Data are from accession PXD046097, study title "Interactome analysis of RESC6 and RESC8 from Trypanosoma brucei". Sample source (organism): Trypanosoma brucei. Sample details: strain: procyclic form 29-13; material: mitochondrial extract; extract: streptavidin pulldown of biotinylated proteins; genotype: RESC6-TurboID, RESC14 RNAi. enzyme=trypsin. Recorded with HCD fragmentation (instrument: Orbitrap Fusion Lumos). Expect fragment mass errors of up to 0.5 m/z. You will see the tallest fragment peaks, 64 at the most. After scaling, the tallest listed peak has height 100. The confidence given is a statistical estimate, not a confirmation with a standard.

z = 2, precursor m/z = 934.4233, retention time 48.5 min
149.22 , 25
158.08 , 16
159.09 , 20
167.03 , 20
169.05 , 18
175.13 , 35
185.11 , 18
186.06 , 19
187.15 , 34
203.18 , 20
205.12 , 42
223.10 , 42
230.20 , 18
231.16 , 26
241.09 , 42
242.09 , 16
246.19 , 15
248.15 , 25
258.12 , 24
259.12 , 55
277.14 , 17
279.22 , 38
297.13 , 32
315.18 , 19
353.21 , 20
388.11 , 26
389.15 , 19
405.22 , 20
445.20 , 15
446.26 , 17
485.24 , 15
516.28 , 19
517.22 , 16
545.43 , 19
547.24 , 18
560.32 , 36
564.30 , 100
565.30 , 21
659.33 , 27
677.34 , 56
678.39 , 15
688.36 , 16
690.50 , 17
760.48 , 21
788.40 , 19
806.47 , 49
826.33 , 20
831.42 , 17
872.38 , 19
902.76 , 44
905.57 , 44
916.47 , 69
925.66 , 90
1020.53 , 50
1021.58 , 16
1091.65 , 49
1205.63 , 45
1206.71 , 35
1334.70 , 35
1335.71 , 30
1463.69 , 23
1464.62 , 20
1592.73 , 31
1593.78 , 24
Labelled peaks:
158.08	y1-NH3
175.13	y1
248.15	a2
258.12	b2-H2O
259.12	b2-NH3
388.11	b3-NH3
405.22	b3
516.28	b4-H2O
547.24	y4-NH3
564.30	y4
565.30	y4 isotope
677.34	y5
678.39	y5 isotope
788.40	y6-H2O
806.47	y6
831.42	b7-NH3
905.57	y7
925.66	precursor-H2O(2+)
1020.53	y8
1021.58	y8 isotope
1091.65	y9
1205.63	y10
1206.71	y10 isotope
1334.70	y11
1335.71	y11 isotope
1463.69	y12
1464.62	y12 isotope
1592.73	y13
1593.78	y13 isotope
Ranked matches: {"QFEEENADVELPYER": "99%"}
Modifications: none; Monoisotopic mass: 1866.8272 Da; Precursor mass error: +2.6 ppm; Matched intensity: 54%; Organism: Trypanosoma brucei; Order taken from the database: Q1-F2, P12-E14